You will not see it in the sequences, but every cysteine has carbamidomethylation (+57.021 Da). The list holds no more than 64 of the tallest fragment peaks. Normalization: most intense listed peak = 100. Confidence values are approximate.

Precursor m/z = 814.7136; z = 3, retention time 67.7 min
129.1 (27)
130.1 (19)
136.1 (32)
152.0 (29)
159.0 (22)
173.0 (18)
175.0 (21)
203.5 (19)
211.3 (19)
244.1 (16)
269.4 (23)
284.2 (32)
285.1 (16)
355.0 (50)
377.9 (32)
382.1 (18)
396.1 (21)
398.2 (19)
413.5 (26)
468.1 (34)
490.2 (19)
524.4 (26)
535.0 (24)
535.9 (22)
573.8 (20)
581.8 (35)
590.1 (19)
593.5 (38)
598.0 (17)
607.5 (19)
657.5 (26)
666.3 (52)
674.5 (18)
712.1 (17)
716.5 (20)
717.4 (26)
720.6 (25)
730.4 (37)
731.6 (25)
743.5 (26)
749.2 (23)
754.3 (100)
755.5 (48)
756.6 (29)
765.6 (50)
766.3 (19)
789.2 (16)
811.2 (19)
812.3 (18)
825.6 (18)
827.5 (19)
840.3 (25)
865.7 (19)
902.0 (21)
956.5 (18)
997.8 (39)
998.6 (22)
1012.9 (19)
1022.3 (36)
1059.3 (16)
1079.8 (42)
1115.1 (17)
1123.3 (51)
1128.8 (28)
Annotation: y5 (657.5), y6 +P (754.3), y6 2+ (377.9), y7 +A (825.6), y9 +AT (997.8), y16 2+ (865.7), y20 2+ (1128.8), b21 3+ (766.3), y1-H2O (129.1), y20-H3PO4 2+ (1079.8), y21-H3PO4 2+ (1123.3), b3-H2O (284.2), b13-H3PO4 2+ (674.5), y6 isotope (755.5), y9 isotope (998.6)
First choice: VSDDS(ph)ESESGDKEATAPLIQRK, probability 30%; alternatively VS(ph)DDSESESGDKEATAPLIQRK, probability 20%; alternatively VSDDSESES(ph)GDKEATAPLIQRK, probability 15%; alternatively VSDDSES(ph)ESGDKEATAPLIQRK, probability 15%; alternatively another sequence or form, probability 20%
The peaks do not settle the modification site.

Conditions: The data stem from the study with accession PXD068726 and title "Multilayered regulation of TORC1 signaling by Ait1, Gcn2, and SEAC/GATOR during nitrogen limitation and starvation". The sample is from Saccharomyces cerevisiae. The proteins had been digested by trypsin. Instrument used: Orbitrap Fusion Lumos. Low-resolution MS/MS; allow 0.5 m/z on fragment masses.